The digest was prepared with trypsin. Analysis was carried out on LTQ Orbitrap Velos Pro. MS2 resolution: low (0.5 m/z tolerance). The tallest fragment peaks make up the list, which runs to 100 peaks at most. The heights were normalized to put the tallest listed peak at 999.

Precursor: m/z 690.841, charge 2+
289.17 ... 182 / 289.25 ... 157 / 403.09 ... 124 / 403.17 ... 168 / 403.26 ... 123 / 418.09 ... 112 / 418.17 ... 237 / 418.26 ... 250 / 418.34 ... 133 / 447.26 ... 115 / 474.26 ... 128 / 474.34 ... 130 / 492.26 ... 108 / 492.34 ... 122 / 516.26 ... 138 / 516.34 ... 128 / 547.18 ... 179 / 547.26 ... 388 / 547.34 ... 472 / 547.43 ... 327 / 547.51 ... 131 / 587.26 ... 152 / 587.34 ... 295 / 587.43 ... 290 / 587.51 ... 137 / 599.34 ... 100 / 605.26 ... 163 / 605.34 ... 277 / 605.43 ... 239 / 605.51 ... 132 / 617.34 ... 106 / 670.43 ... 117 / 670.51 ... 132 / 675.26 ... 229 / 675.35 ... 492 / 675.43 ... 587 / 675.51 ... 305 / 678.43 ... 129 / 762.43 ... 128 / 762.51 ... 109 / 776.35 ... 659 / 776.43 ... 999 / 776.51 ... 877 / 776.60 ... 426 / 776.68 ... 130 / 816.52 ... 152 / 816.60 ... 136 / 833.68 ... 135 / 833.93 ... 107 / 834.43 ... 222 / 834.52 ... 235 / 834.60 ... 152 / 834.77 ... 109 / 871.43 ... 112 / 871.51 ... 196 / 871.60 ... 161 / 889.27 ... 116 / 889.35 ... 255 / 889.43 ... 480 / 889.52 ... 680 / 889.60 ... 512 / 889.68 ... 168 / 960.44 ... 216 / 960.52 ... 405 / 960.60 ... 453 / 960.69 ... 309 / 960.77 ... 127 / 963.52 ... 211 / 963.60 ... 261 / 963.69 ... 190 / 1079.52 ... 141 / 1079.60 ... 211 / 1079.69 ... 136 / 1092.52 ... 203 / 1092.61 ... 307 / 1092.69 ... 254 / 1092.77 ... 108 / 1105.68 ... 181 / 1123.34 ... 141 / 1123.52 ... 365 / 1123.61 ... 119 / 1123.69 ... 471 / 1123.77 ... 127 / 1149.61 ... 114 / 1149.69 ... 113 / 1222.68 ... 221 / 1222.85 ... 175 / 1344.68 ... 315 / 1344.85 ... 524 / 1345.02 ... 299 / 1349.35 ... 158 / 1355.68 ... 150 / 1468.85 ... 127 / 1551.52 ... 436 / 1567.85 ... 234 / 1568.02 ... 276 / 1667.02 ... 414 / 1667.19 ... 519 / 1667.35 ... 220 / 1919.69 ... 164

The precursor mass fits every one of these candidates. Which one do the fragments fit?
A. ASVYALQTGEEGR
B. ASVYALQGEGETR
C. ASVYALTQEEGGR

Choice C, ASVYALTQEEGGR.

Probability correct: 99%
Annotation: 289.17 (y3+), 403.17 (b4-H2O+), 418.26 (y4+), 474.34 (b5-H2O+), 492.34 (b5+), 547.34 (y5+), 587.34 (b6-H2O+), 605.34 (b6+), 675.43 (y6+), 776.43 (y7+), 816.52 (b8-H2O+), 834.52 (b8+), 871.51 (y8-H2O+), 889.52 (y8+), 960.60 (y9+), 963.60 (b9+), 1092.61 (b10+), 1105.68 (y10-H2O+), 1123.69 (y10+), 1149.61 (b11+), 1222.68 (y11+)